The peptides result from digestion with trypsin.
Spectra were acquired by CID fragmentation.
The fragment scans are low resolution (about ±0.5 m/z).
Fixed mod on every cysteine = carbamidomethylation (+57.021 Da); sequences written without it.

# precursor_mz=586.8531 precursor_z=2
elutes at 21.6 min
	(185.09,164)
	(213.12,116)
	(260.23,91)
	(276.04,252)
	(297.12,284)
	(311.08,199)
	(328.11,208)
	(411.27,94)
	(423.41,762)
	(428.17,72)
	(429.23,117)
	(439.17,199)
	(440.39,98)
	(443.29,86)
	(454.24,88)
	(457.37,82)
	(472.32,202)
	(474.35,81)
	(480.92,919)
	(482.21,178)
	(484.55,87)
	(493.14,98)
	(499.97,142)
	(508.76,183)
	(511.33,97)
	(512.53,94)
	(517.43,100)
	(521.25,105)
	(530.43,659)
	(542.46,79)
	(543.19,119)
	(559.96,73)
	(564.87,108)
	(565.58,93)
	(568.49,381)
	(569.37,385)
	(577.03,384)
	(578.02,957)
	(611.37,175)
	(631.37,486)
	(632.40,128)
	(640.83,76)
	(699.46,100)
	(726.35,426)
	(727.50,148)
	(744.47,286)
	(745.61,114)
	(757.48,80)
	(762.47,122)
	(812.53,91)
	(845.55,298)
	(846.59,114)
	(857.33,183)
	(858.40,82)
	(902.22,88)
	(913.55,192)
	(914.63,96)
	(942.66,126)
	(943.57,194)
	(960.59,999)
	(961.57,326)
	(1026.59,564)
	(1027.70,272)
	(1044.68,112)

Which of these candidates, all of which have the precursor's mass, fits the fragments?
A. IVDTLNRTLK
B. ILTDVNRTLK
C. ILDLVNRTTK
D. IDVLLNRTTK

A = IVDTLNRTLK. Matching b and y ions: 17 for A, 13 for B, 2 for C and 6 for D.

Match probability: 0.99
Fragment annotation: 260.23 y2 +LK; 517.43 y4 +RT; 631.37 y5 +N; 744.47 y6 +L; 845.55 y7 +T; 423.41 y7++; 960.59 y8 +D; 480.92 y8++; 530.43 y9++ +V; 213.12 b2 +IV; 328.11 b3 +D; 429.23 b4 +T; 542.46 b5 +L; 812.53 b7 +NR; 913.55 b8 +T; 1026.59 b9 +L; 943.57 y8-NH3; 411.27 b4-H2O; 185.09 a2; 578.02 parent-H2O++; 632.40 y5 isotope; 745.61 y6 isotope; 846.59 y7 isotope; 914.63 b8 isotope; 961.57 y8 isotope; 1027.70 b9 isotope